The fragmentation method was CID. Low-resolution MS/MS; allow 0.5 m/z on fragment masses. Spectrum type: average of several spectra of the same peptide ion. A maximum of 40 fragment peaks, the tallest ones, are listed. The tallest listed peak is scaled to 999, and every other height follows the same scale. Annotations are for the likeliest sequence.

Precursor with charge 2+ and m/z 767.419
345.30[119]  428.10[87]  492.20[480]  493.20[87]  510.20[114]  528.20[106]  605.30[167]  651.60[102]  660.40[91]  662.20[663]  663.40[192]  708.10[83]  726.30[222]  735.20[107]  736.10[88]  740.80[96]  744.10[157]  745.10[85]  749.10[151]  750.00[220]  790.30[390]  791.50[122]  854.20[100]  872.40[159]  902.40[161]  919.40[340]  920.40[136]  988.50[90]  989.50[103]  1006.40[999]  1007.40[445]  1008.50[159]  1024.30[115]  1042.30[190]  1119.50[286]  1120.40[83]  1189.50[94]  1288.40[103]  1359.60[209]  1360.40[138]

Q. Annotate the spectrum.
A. 492.20: y4, 493.20: y4+i, 510.20: b5-H2O, 528.20: b5, 605.30: y5, 660.40: y12^2, 662.20: y6, 726.30: b7-H2O, 790.30: y7, 872.40: b8, 902.40: y8-NH3, 919.40: y8, 920.40: y8+i, 988.50: y9-H2O, 1006.40: y9, 1007.40: y9+i, 1119.50: y10, 1120.40: y10+i, 1189.50: b11, 1359.60: b13, 1360.40: b13+i

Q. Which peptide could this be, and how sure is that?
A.
1. LTSLLSEQGIM[+15.9949]VAR (confidence 0.99)

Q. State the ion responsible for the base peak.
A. The ion observed at m/z 1006.40 is y9. It represents the last 9 residues (SEQGIMVAR), charge 1+.

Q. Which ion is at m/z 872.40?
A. The ion observed at m/z 872.40 is b8. It represents the first 8 residues (LTSLLSEQ), charge 1+.